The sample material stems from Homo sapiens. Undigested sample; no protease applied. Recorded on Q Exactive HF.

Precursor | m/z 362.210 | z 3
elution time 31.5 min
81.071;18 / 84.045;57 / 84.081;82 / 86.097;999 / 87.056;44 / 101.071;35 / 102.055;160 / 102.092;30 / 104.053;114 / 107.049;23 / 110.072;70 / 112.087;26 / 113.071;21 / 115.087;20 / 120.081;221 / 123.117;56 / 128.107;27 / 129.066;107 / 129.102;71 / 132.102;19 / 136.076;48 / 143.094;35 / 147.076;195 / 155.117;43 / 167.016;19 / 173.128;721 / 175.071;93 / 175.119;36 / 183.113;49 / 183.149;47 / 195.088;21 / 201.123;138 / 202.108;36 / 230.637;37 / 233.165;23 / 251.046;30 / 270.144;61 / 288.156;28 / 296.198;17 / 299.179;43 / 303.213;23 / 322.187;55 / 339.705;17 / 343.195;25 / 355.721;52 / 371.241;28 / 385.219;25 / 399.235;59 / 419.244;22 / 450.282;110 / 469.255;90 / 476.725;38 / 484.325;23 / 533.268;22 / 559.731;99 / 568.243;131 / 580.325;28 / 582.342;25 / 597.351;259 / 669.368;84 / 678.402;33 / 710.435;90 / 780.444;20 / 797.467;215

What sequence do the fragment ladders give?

Precursor m/z 362.210 at 3+ works out to 1083.608 Da neutral mass.

From the C-terminus, the y series, with water plus one proton (19.018) as its origin:
y2 303.213: +284.195 = a gap that may be K + R (this step gives no order)
y3 450.282: +147.069 = F
y4 597.351: +147.069 = F
y5 710.435: +113.084 = L/I
y6 797.467: +87.032 = S
Taking the last y ion from MH+ leaves 287.15 = a gap that may be M + R (this step gives no order)

The b series goes from the N-terminus, and its starting value is a proton (1.007):
b2 175.071: +174.064 = a gap that may be A + C, or S + S (this step gives no order)
b3 288.156: +113.085 = L/I

So far the sequence reads [174.064]LSLFF[284.195], with masses in place of the unread parts. Leu and Ile weigh the same, so both are written L.

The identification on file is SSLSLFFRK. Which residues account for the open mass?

- SS: calculated 174.064, observed 174.064
- RK: calculated 284.196, observed 284.195
Its calculated mass is 1083.608 Da, and the precursor gives 1083.608.

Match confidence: confident, 99%
Assignments: imm(L/I) 86.097, int. SL-CO 173.128, y4 597.351, imm(F) 120.081, y6 797.467, a2 147.076, int. SL 201.123, y3 450.282, b2 175.071, y5 710.435, imm(K-NH3) 84.081, y1-H2O 129.102, b3-H2O 270.144, y6 2+ 399.235, y5 2+ 355.721, int. SL-H2O 183.113, y4 2+ 299.179, y4-NH3 580.325, b3 288.156, imm(R-NH3) 112.087, y2 303.213, y6-NH3 780.444